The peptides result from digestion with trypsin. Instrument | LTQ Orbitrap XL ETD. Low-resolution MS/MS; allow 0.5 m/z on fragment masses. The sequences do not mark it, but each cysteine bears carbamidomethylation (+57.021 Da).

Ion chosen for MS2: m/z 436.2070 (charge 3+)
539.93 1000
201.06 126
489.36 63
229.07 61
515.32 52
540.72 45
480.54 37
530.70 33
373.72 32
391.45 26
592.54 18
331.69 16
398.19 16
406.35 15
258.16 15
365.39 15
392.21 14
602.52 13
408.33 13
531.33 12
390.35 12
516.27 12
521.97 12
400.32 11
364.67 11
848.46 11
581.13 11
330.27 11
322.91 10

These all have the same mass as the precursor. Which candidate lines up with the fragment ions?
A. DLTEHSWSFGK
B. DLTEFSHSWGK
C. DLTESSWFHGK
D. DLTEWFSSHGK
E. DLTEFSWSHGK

Candidate D.

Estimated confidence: 99%
Peak annotations: y5 (515.32); y8++ (489.36); y9++ (539.93); b2 (229.07); y9-H2O++ (530.70); a2 (201.06); y5 isotope (516.27)